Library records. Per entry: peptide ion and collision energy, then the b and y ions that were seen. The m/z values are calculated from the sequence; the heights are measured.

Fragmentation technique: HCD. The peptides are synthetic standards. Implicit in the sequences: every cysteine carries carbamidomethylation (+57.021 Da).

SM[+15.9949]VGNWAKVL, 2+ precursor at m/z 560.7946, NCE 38
132.102 : 17 (y(1))
231.170 : 17 (y(2))
235.075 : 100 (b(2))
334.143 : 11 (b(3))
359.265 : 26 (y(3))
391.165 : 3 (b(4))
430.302 : 10 (y(4))
505.208 : 5 (b(5))
616.382 : 7 (y(5))
691.287 : 8 (b(6))
730.425 : 2 (y(6))
762.324 : 6 (b(7))
787.446 : 7 (y(7))
886.515 : 7 (y(8))

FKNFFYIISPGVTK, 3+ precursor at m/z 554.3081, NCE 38
147.113 : 7 (y(1))
248.160 : 39 (y(2))
251.155 : 15 (y(5) 2+)
276.171 : 9 (b(2))
294.671 : 3 (y(6) 2+)
342.679 : 1 (b(5) 2+)
347.229 : 9 (y(3))
351.213 : 1 (y(7) 2+)
390.214 : 7 (b(3))
404.250 : 17 (y(4))
501.303 : 100 (y(5))
537.282 : 10 (b(4))
537.295 : 10 (b(8) 2+)
588.335 : 59 (y(6))
684.350 : 9 (b(5))
701.419 : 31 (y(7))
814.503 : 8 (y(8))
847.414 : 13 (b(6))
960.498 : 5 (b(7))
977.567 : 2 (y(9))

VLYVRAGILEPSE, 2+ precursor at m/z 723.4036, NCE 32
148.060 : 4 (y(1))
213.160 : 9 (b(2))
235.092 : 29 (y(2))
332.145 : 100 (y(3))
376.223 : 3 (b(3))
380.229 : 1 (b(7) 2+)
436.771 : 1 (b(8) 2+)
461.188 : 2 (y(4))
475.292 : 1 (b(4))
493.313 : 1 (b(9) 2+)
557.835 : 1 (b(10) 2+)
574.272 : 1 (y(5))
606.361 : 1 (b(11) 2+)
631.393 : 3 (b(5))
702.430 : 1 (b(6))
759.451 : 2 (b(7))
872.535 : 6 (b(8))
971.516 : 2 (y(9))
985.619 : 9 (b(9))
1070.584 : 3 (y(10))
1114.662 : 48 (b(10))
1233.647 : 6 (y(11))
1298.747 : 1 (b(12))
1346.731 : 1 (y(12))

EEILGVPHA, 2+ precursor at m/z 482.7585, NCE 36
227.114 : 22 (y(2))
259.092 : 29 (b(2))
297.174 : 2 (y(6) 2+)
324.167 : 100 (y(3))
372.177 : 2 (b(3))
423.235 : 2 (y(4))
480.257 : 18 (y(5))
593.341 : 12 (y(6))
706.425 : 2 (y(7))

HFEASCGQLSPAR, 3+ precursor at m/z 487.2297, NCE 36
172.108 : 10 (y(3) 2+)
175.119 : 45 (y(1))
215.624 : 2 (y(4) 2+)
243.111 : 2 (b(4) 2+)
246.156 : 8 (y(2))
285.135 : 49 (b(2))
286.627 : 3 (b(5) 2+)
343.209 : 54 (y(3))
414.177 : 37 (b(3))
430.241 : 100 (y(4))
485.214 : 41 (b(4))
543.325 : 86 (y(5))
572.246 : 17 (b(5))
671.383 : 14 (y(6))
728.405 : 15 (y(7))
732.277 : 9 (b(6))
789.298 : 7 (b(7))
917.357 : 14 (b(8))

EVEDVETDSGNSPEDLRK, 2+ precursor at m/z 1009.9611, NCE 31
147.113 : 6 (y(1))
229.118 : 45 (b(2))
303.214 : 19 (y(2))
358.161 : 16 (b(3))
416.298 : 91 (y(3))
473.188 : 95 (b(4))
531.325 : 22 (y(4))
551.778 : 5 (y(10) 2+)
572.256 : 35 (b(5))
659.815 : 14 (y(12) 2+)
701.299 : 17 (b(6))
724.337 : 17 (y(13) 2+)
757.420 : 80 (y(6))
773.871 : 53 (y(14) 2+)
802.346 : 5 (b(7))
831.384 : 32 (y(15) 2+)
844.452 : 48 (y(7))
895.906 : 47 (y(16) 2+)
917.373 : 11 (b(8))
945.440 : 14 (y(17) 2+)
958.495 : 15 (y(8))
1015.517 : 44 (y(9))
1102.549 : 88 (y(10))
1217.576 : 58 (y(11))
1262.502 : 5 (b(12))
1318.623 : 98 (y(12))
1447.666 : 100 (y(13))
1546.734 : 16 (y(14))
1661.761 : 17 (y(15))
1790.804 : 6 (y(16))

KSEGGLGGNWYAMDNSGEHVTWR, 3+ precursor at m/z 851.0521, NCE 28
175.119 : 99 (y(1))
216.134 : 26 (b(2))
349.690 : 36 (y(5) 2+)
361.198 : 26 (y(2))
442.722 : 22 (y(7) 2+)
462.246 : 100 (y(3))
486.238 : 25 (y(8) 2+)
493.738 : 24 (b(10) 2+)
543.260 : 65 (y(9) 2+)
561.314 : 54 (y(4))
572.304 : 41 (b(6))
575.270 : 19 (b(11) 2+)
600.773 : 34 (y(10) 2+)
610.788 : 32 (b(12) 2+)
666.294 : 34 (y(11) 2+)
698.373 : 64 (y(5))
701.812 : 41 (y(12) 2+)
783.344 : 22 (y(13) 2+)
800.390 : 74 (b(9))
827.416 : 28 (y(6))
884.437 : 40 (y(7))
971.469 : 40 (y(8))
986.469 : 55 (b(10))
990.426 : 30 (y(17) 2+)
1075.479 : 37 (y(19) 2+)
1085.512 : 35 (y(9))
1103.990 : 33 (y(20) 2+)
1149.532 : 41 (b(11))
1200.539 : 45 (y(10))
1220.569 : 46 (b(12))
1331.580 : 31 (y(11))
1402.617 : 29 (y(12))

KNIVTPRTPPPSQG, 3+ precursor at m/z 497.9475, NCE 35
204.098 : 31 (y(2))
228.152 : 6 (b(4) 2+)
243.145 : 13 (b(2))
278.676 : 47 (b(5) 2+)
291.130 : 6 (y(3))
327.203 : 90 (b(6) 2+)
356.229 : 32 (b(3))
388.183 : 6 (y(4))
405.253 : 3 (b(7) 2+)
455.298 : 39 (b(4))
455.777 : 100 (b(8) 2+)
504.303 : 66 (b(9) 2+)
552.830 : 59 (b(10) 2+)
556.345 : 11 (b(5))
601.356 : 13 (b(11) 2+)
644.872 : 30 (b(12) 2+)

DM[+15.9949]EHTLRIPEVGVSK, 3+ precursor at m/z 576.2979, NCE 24
147.113 : 24 (y(1))
234.145 : 30 (y(2))
263.070 : 28 (b(2))
333.213 : 3 (y(3))
358.203 : 19 (y(7) 2+)
390.235 : 2 (y(4))
392.112 : 13 (b(3))
450.206 : 39 (b(7) 2+)
489.303 : 14 (y(5))
492.795 : 11 (y(9) 2+)
506.748 : 57 (b(8) 2+)
529.171 : 14 (b(4))
599.861 : 53 (y(11) 2+)
619.795 : 19 (b(10) 2+)
630.219 : 4 (b(5))
668.391 : 76 (y(12) 2+)
669.330 : 11 (b(11) 2+)
697.840 : 51 (b(12) 2+)
715.398 : 63 (y(7))
732.912 : 100 (y(13) 2+)
747.375 : 45 (b(13) 2+)
790.891 : 41 (b(14) 2+)
1012.488 : 4 (b(8))

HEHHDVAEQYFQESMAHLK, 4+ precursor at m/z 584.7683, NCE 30
147.113 : 3 (y(1))
260.197 : 3 (y(2))
267.109 : 3 (b(2))
271.117 : 1 (b(4) 2+)
328.630 : 9 (b(5) 2+)
343.686 : 2 (y(6) 2+)
361.825 : 2 (b(9) 3+)
378.165 : 9 (b(6) 2+)
397.256 : 7 (y(3))
404.168 : 2 (b(3))
413.683 : 13 (b(7) 2+)
416.179 : 1 (b(10) 3+)
468.293 : 7 (y(4))
472.237 : 1 (y(8) 2+)
478.204 : 24 (b(8) 2+)
541.227 : 2 (b(4))
542.234 : 100 (b(9) 2+)
545.771 : 3 (y(9) 2+)
599.333 : 7 (y(5))
623.765 : 35 (b(10) 2+)
656.254 : 3 (b(5))
686.365 : 20 (y(6))
697.300 : 7 (b(11) 2+)
755.322 : 5 (b(6))
761.329 : 3 (b(12) 2+)
815.408 : 19 (y(7))
825.850 : 1 (b(13) 2+)
826.359 : 5 (b(7))
869.366 : 2 (b(14) 2+)
943.467 : 14 (y(8))
955.402 : 6 (b(8))
1083.460 : 5 (b(9))
1090.535 : 5 (y(9))
1246.524 : 1 (b(10))

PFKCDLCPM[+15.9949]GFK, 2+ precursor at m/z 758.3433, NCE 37
147.113 : 43 (y(1))
245.128 : 49 (b(2))
294.181 : 20 (y(2))
351.203 : 50 (y(3))
373.223 : 18 (b(3))
533.254 : 7 (b(4))
595.291 : 100 (y(5))
636.283 : 16 (y(10) 2+)
648.281 : 15 (b(5))
709.817 : 5 (y(11) 2+)
755.321 : 24 (y(6))
868.406 : 17 (y(7))
921.396 : 17 (b(7))
983.432 : 14 (y(8))
1143.463 : 34 (y(9))
1271.558 : 5 (y(10))